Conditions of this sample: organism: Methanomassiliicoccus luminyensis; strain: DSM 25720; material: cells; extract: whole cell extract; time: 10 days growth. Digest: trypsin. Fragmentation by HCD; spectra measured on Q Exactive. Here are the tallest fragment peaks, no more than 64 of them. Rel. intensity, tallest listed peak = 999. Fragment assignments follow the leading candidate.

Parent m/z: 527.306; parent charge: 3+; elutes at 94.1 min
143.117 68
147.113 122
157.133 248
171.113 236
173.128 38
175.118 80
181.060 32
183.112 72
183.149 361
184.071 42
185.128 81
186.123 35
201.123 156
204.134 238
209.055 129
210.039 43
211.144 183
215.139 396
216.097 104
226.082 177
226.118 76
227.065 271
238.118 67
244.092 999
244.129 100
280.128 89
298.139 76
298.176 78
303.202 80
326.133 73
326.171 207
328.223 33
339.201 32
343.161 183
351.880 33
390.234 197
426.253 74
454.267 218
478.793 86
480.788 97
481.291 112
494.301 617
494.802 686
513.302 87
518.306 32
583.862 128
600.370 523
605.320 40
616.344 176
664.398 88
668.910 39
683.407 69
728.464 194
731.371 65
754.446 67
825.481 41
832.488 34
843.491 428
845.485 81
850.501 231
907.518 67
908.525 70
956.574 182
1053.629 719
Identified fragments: 147.113 y1 +K, 204.134 y2 +G, 303.202 y3 +V, 390.234 y4 +S, 600.370 y6 +PI, 728.464 y7 +K, 843.491 y8 +D, 956.574 y9 +L, 478.793 y9^2, 1053.629 y10 +P, 583.862 y11^2 +I, 668.910 y13^2 +VA, 244.092 b2 +DQ, 343.161 b3 +V, 186.123 y2-H2O, 825.481 y8-H2O, 226.082 b2-H2O, 227.065 b2-NH3, 326.133 b3-NH3, 216.097 a2, 143.117 internal VA-CO, 157.133 internal AI-CO, 171.113 internal VA, 173.128 internal IS-CO, 183.112 internal IS-H2O, 183.149 internal IP-CO, 185.128 internal AI, 201.123 internal IS, 211.144 internal IP, 244.129 internal DK, 298.176 internal PIS, 326.171 internal PLD, 454.267 internal PLDK, 664.398 internal PLDKPI
Shortlist:
1. DQVAIPLDKPISVGK, very high, 99%
Modifications: none | Formula: C71H122N18O22 | Intensity explained: 65% | Bonds covered: 12 of 14 | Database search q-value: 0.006 | Stretches of unproven order: D1-Q2, P10-I11